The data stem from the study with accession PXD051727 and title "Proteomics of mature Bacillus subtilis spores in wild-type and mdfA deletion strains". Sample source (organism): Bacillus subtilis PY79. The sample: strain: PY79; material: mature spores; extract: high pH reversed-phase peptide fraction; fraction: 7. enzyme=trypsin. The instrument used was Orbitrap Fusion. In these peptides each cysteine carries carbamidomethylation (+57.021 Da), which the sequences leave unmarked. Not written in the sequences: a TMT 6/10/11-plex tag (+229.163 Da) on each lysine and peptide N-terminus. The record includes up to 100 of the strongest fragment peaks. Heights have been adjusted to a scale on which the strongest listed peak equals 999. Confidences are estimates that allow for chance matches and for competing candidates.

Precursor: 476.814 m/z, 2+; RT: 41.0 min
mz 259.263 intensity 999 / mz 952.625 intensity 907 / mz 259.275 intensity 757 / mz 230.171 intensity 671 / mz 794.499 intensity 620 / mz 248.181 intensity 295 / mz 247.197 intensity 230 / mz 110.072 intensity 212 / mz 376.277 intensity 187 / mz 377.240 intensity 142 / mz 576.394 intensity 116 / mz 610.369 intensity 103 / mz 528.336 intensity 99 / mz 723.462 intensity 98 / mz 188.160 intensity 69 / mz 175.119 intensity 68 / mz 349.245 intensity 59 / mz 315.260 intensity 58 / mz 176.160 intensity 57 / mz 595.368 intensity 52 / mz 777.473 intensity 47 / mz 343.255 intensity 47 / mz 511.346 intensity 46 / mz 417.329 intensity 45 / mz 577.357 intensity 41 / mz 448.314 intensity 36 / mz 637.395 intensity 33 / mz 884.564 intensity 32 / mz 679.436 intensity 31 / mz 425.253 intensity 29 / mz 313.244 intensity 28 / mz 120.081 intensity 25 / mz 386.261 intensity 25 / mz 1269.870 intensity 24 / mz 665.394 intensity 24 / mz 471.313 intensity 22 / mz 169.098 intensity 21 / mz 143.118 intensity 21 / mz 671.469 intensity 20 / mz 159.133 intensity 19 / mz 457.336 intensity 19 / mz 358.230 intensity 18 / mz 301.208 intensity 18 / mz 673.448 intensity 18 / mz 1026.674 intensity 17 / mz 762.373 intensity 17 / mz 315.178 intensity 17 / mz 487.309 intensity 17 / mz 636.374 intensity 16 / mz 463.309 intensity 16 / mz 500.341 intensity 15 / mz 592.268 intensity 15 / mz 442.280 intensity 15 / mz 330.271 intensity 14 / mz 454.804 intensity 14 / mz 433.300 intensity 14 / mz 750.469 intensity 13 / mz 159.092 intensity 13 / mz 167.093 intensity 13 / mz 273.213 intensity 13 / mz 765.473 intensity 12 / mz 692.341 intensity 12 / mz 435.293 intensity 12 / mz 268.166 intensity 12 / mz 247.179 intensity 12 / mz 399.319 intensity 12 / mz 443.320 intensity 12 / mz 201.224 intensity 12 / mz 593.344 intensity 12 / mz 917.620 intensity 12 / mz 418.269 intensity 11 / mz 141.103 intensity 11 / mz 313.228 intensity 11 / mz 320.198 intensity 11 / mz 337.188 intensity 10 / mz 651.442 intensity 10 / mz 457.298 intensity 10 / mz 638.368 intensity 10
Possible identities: {"LPAPAVR": "good, 90%"}
PTMs: only the fixed ones; Formula: C41[13C]4H78N11[15N]O10; Matched intensity: 16%; Protein match: Putative glycosyltransferase YtcC (ytcC, O34413); Taxon: Bacillus subtilis; Residues the ladder does not order: P2-A3, P4-A5
Ions assigned: 175.12 = y1; 442.28 = y4; 610.37 = y6; 343.26 = b1; 511.35 = b3; 679.44 = b5; 425.25 = y4-NH3; 593.34 = y6-NH3; 315.26 = a1; 651.44 = a5; 230.17 = tag ion